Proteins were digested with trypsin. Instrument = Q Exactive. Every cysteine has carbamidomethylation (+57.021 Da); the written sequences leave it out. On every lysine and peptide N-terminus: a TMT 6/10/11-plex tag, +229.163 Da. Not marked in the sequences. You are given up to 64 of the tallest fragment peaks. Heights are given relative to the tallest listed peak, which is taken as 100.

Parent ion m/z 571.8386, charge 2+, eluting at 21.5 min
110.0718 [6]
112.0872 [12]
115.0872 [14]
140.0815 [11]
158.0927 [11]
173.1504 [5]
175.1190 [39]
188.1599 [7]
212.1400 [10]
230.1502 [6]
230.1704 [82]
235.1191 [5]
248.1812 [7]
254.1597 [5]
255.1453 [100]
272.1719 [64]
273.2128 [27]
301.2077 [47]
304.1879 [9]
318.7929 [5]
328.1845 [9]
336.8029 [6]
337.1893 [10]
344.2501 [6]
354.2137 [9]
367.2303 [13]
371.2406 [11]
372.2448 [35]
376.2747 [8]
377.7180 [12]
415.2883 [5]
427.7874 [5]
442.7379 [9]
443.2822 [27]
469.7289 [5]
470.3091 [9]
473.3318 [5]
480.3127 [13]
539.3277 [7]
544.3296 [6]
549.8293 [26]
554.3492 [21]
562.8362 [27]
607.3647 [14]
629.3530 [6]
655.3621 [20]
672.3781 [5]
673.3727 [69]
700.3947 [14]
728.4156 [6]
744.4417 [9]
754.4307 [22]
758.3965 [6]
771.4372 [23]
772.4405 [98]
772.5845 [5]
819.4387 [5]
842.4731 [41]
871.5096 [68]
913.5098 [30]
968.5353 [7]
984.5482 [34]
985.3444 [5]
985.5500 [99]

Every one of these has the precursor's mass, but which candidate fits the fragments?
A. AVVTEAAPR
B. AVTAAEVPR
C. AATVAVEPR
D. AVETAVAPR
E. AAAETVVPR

The answer is E. The matched b and y ions number 5 for A, 7 for B, 7 for C, 5 for D and 13 for E.

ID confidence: 98%
Marked peaks: 175.1190 [y_1] | 272.1719 [y_2] | 371.2406 [y_3] | 470.3091 [y_4] | 700.3947 [y_6] | 771.4372 [y_7] | 842.4731 [y_8] | 301.2077 [b_1] | 372.2448 [b_2] | 443.2822 [b_3] | 673.3727 [b_5] | 772.4405 [b_6] | 871.5096 [b_7] | 158.0927 [y_1-NH3] | 254.1597 [y_2-H2O] | 255.1453 [y_2-NH3] | 354.2137 [y_3-NH3] | 655.3621 [b_5-H2O] | 754.4307 [b_6-H2O] | 273.2128 [a_1] | 344.2501 [a_2] | 415.2883 [a_3] | 744.4417 [a_6] | 562.8362 [p-H2O++] | 112.0872 [imm(R-NH3)] | 230.1704 [tag ion]